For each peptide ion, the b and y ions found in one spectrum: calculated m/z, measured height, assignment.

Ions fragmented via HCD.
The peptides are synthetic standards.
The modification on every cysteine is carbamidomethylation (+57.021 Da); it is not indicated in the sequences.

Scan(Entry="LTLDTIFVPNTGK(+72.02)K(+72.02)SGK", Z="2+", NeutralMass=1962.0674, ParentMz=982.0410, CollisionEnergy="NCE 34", ms2=[(147.113, 0.208, "y1"), (215.139, 0.371, "b2"), (291.166, 0.088, "y3"), (443.250, 0.092, "b4"), (482.259, 0.067, "y8(2+)"), (491.282, 0.164, "y4"), (544.298, 0.060, "b5"), (748.420, 0.124, "y6"), (849.468, 0.092, "y7"), (963.511, 0.053, "y8"), (1060.563, 1.000, "y9"), (1159.632, 0.100, "y10"), (1306.700, 0.118, "y11"), (1472.800, 0.059, "b13")])

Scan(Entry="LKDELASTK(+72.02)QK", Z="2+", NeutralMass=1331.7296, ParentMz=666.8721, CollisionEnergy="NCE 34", ms2=[(147.113, 0.084, "y1"), (242.186, 0.189, "b2"), (275.171, 0.091, "y2"), (357.213, 0.151, "b3"), (475.287, 0.178, "y3"), (486.256, 0.092, "b4"), (529.790, 0.005, "b9(2+)"), (576.335, 0.132, "y4"), (599.340, 0.042, "b5"), (610.330, 0.335, "y10(2+)"), (663.367, 0.352, "y5"), (670.377, 0.053, "b6"), (734.404, 0.556, "y6"), (757.409, 0.018, "b7"), (847.488, 0.292, "y7"), (858.457, 0.017, "b8"), (976.531, 0.222, "y8"), (1058.573, 0.017, "b9"), (1091.558, 1.000, "y9"), (1186.631, 0.020, "b10"), (1219.653, 0.034, "y10")])

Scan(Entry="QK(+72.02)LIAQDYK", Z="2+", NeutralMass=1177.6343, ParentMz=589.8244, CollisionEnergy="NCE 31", ms2=[(147.113, 0.604, "y1"), (278.179, 0.013, "b4(2+)"), (310.176, 1.000, "y2"), (329.182, 0.305, "b2"), (425.203, 0.308, "y3"), (442.266, 0.120, "b3"), (525.795, 0.013, "y8(2+)"), (553.262, 0.163, "y4"), (555.350, 0.021, "b4"), (624.299, 0.849, "y5"), (737.383, 0.458, "y6"), (850.467, 0.759, "y7"), (869.473, 0.015, "b7"), (1050.583, 0.081, "y8")])

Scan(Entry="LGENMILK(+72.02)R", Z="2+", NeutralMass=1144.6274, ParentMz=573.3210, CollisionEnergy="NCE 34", ms2=[(171.113, 0.286, "b2"), (175.119, 0.406, "y1"), (300.155, 0.135, "b3"), (375.235, 0.279, "y2"), (414.198, 0.060, "b4"), (488.319, 0.879, "y3"), (545.239, 0.086, "b5"), (601.403, 1.000, "y4"), (732.444, 0.492, "y5"), (771.407, 0.012, "b7"), (846.487, 0.656, "y6"), (975.529, 0.228, "y7"), (1032.551, 0.790, "y8")])

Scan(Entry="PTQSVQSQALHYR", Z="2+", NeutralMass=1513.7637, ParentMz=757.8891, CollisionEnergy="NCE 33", ms2=[(175.119, 0.115, "y1"), (199.108, 0.125, "b2"), (327.166, 0.188, "b3"), (338.182, 0.225, "y2"), (414.198, 0.179, "b4"), (475.241, 0.320, "y3"), (513.267, 0.049, "b5"), (551.294, 0.018, "y9(2+)"), (588.325, 0.140, "y4"), (594.810, 0.045, "y10(2+)"), (641.325, 0.076, "b6"), (658.839, 0.072, "y11(2+)"), (659.362, 0.229, "y5"), (709.363, 0.089, "y12(2+)"), (787.421, 0.164, "y6"), (856.416, 0.031, "b8"), (874.453, 0.592, "y7"), (927.453, 0.034, "b9"), (1002.512, 1.000, "y8"), (1101.580, 0.358, "y9"), (1177.596, 0.049, "b11"), (1188.612, 0.797, "y10"), (1316.671, 0.232, "y11"), (1340.659, 0.020, "b12"), (1417.718, 0.145, "y12")])

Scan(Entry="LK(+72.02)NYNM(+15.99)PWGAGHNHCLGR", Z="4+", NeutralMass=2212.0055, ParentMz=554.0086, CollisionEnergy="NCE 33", ms2=[(175.119, 0.591, "y1"), (232.140, 0.277, "y2"), (314.207, 1.000, "b2"), (345.224, 0.380, "y3"), (353.182, 0.400, "b5(2+)"), (360.170, 0.248, "y10(3+)"), (426.700, 0.799, "b6(2+)"), (428.250, 0.786, "b3"), (475.722, 0.361, "y8(2+)"), (539.752, 0.488, "y10(2+)"), (591.314, 0.881, "b4"), (705.357, 0.899, "b5"), (852.392, 0.318, "b6"), (950.437, 0.419, "y8"), (1078.496, 0.212, "y10")])

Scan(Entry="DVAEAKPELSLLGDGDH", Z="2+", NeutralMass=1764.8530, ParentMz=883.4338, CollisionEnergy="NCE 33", ms2=[(156.077, 0.691, "y1"), (215.103, 0.901, "b2"), (286.140, 0.989, "b3"), (328.125, 0.453, "y3"), (415.182, 0.424, "b4"), (500.174, 0.497, "y5"), (613.258, 0.381, "y6"), (953.494, 0.250, "b9"), (1152.553, 1.000, "y11")])